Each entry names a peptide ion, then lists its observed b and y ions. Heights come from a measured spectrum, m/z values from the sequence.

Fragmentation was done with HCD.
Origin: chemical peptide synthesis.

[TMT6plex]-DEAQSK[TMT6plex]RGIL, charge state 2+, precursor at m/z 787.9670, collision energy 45
132.102 5 y1
345.197 100 b1
458.309 19 y4
474.240 70 b2
545.277 41 b3
551.351 6 y8++
615.872 16 y9++
665.878 7 b8++
673.335 45 b4
760.367 21 b5
902.598 6 y6
1101.694 18 y8
1117.625 16 b6
1230.737 27 y9

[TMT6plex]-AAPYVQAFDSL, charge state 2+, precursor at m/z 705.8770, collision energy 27
132.102 3 y1
219.134 30 y2
301.207 4 b1
372.244 22 b2
469.297 3 b3
481.229 10 y4
552.266 12 y5
632.361 85 b4
680.325 6 y6
731.429 100 b5
859.488 71 b6
930.525 74 b7
1039.510 1 y9
1077.593 20 b8
1192.620 19 b9
1279.652 1 b10

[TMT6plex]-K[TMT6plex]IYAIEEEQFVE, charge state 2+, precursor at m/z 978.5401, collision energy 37
148.060 8 y1
247.129 7 y2
587.428 33 b1
588.873 91 b6++
653.395 100 b7++
700.512 16 b2
717.916 100 b8++
781.945 54 b9++
855.479 2 b10++
863.576 18 b3
934.613 31 b4
1047.697 15 b5
1176.739 13 b6
1305.782 11 b7
1434.824 11 b8
1562.883 2 b9

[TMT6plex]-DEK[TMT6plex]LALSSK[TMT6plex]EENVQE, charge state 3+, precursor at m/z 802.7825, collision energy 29
148.060 8 y1
276.119 33 y2
345.197 38 b1
375.187 6 y3
416.252 23 b3++
472.794 44 b4++
474.240 17 b2
489.230 2 y4
508.313 100 b5++
564.855 65 b6++
608.371 27 b7++
651.887 8 b8++
830.516 10 b9++
831.498 6 b3
895.037 8 b10++
944.582 4 b4
959.559 12 b11++
967.054 4 y13++
1015.619 4 b5
1016.580 38 b12++
1031.575 8 y14++
1066.114 21 b13++
1104.573 4 y7
1128.703 4 b6
1130.144 2 b14++
1191.605 4 y8
1278.637 6 y9
1391.722 4 y10
1462.759 2 y11

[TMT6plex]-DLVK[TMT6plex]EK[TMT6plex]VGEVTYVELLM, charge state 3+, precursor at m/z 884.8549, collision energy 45
150.058 21 y1
263.142 22 y2
345.197 50 b1
457.807 6 b4++
458.281 21 b2
522.329 10 b5++
557.350 23 b3
700.958 27 b6++
750.492 21 b7++
779.003 14 b8++
843.524 100 b9++
893.058 43 b10++
914.608 8 b4
943.582 33 b11++
1025.114 15 b12++
1043.650 15 b5
1074.648 6 b13++
1139.169 6 b14++